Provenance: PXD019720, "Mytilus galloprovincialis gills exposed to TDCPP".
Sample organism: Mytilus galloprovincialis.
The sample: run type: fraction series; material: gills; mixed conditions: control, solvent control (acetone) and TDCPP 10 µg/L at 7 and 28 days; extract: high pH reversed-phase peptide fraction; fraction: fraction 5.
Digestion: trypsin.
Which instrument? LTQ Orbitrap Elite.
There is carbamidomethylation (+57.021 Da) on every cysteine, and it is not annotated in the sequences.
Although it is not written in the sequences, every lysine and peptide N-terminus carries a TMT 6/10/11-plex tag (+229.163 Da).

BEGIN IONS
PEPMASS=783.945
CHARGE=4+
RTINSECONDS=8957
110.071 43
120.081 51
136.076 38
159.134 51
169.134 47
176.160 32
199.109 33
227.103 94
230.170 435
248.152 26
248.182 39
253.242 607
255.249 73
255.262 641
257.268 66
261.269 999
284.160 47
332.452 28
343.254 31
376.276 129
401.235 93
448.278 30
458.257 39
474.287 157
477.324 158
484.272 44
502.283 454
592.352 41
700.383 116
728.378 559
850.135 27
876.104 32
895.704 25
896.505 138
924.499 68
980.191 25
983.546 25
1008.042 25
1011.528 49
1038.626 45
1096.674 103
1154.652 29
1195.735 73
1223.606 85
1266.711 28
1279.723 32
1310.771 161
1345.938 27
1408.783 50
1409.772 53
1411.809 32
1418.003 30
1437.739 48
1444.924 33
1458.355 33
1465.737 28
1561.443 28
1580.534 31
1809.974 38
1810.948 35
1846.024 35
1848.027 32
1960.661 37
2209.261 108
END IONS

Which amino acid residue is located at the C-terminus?
K (lysine).

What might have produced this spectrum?
GNTPEPVSPDELKDVFKDTK (prob. 0.99)

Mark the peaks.
120.081 = immonium F, 230.170 = cleaved tag, 284.160 = internal PVS, 376.276 = y1, 401.235 = b2, 474.287 = a3, 477.324 = y2, 484.272 = b3-H2O, 502.283 = b3, 592.352 = y3, 700.383 = a5, 728.378 = b5, 896.505 = a7, 924.499 = b7, 1011.528 = b8, 1096.674 = y5, 1195.735 = y6, 1223.606 = b10, 1310.771 = y7, 1437.739 = a12, 1465.737 = b12, 2209.261 = y13

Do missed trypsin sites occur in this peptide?
Number missed: 2, directly after K13 and K17.